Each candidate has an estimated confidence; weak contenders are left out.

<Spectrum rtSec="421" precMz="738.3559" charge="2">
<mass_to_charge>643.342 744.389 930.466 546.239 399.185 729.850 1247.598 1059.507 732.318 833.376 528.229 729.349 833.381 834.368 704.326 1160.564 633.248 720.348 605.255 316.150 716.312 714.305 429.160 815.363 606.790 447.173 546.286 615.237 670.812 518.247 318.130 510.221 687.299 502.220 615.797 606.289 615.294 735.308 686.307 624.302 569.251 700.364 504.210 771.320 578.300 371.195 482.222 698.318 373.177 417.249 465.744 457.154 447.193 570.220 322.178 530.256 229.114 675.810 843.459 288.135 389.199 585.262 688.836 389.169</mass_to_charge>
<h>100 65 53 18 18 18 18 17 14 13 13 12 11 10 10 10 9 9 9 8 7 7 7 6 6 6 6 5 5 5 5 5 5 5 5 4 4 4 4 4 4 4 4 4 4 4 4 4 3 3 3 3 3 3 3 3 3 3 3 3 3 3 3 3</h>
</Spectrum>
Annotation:
- b2, 229.11
- internal-WT, 288.14
- b3, 316.15
- internal-EST, 318.13
- b4-H2O, 399.19
- y3, 417.25
- internal-ESTE, 447.17
- y7++, 465.74
- internal-STEW, 504.21
- a5, 518.25
- b5-H2O, 528.23
- y8++, 530.26
- b5, 546.24
- y4, 546.29
- y10-H2O++, 615.29
- y10-NH3++, 615.80
- y10++, 624.30
- y5, 643.34
- a6, 704.33
- b6-H2O, 714.31
- parent-H2O++, 729.35
- parent-NH3++, 729.85
- b6, 732.32
- y6, 744.39
- b7-H2O, 815.36
- b7, 833.38
- y7, 930.47
- y8, 1059.51
- y9, 1160.56
- y10, 1247.60
Ranked matches: {"VESTEWTPEELR": "99%"}
PTMs: none | Elemental formula: C64H98N16O24 | Calculated monoisotopic mass: 1474.6940 Da | Source protein: Beta-xylanase (CHGG_03680, Q2H7X4) | Protein positions: 77-88 | Measured neutral mass: 1474.697 Da | Peptide ends: one end was not made by the enzyme | Order taken from the database: V1-E2, E10-R12

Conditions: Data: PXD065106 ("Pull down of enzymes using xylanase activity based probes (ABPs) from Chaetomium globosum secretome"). This sample is of Chaetomium globosum origin. The sample: material: secretome; medium: Mandels medium with 10 g/L arabinoxylan; extract: streptavidin bead pull-down, tryptic digest. The peptides result from digestion with trypsin. Data were collected on timsTOF HT.